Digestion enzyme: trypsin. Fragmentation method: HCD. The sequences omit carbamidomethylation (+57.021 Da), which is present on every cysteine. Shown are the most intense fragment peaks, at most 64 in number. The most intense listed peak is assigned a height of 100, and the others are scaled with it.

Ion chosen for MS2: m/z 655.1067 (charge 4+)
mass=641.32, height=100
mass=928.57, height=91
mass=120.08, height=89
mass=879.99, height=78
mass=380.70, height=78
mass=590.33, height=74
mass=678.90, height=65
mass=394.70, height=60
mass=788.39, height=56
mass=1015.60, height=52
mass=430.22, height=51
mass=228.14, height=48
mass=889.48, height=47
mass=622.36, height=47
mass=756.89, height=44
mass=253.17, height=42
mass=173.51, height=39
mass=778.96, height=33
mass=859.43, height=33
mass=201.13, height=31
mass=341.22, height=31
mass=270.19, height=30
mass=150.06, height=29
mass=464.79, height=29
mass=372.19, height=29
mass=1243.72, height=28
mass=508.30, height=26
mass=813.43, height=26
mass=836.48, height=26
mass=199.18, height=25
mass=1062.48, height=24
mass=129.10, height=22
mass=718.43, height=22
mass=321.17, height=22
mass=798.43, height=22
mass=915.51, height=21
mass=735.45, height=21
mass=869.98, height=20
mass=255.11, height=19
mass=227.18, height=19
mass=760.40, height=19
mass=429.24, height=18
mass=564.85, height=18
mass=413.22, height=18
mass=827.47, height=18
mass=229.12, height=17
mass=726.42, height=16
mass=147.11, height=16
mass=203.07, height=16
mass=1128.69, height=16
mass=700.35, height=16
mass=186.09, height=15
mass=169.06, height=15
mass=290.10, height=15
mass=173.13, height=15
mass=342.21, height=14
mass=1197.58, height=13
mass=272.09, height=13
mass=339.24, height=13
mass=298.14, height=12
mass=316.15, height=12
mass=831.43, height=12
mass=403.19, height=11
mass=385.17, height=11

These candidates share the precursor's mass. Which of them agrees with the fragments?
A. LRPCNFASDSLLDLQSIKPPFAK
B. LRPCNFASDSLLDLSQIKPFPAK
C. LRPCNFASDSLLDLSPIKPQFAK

Option C. Matched b and y ions: 20 for A, 22 for B and 24 for C.

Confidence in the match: very high, 99%
Fragment assignments: 641.32 b5+, 928.57 y8+, 120.08 immonium F, 879.99 y16++, 590.33 y5+, 678.90 y12++, 394.70 b6++, 788.39 b6+, 1015.60 y9+, 430.22 b7++, 622.36 y11++, 253.17 b2-NH3+, 778.96 y14++, 859.43 b7+, 201.13 y2-NH3+, 270.19 b2+, 464.79 y8++, 1243.72 y11+, 508.30 y9++, 836.48 y15++, 199.18 int LL-CO, 129.10 y1-H2O+, 718.43 y6+, 321.17 b5++, 915.51 y17++, 735.45 y13++, 227.18 int LL, 760.40 a6+, 429.24 int DSLL, 564.85 y10++, 827.47 y15-H2O++, 229.12 int LD, 147.11 y1+, 203.07 int SD, 1128.69 y10+, 290.10 int SDS, 342.21 int LLD, 272.09 int SDS-H2O, 339.24 int PIK, 298.14 int DSL-H2O, 316.15 int DSL, 403.19 int SDSL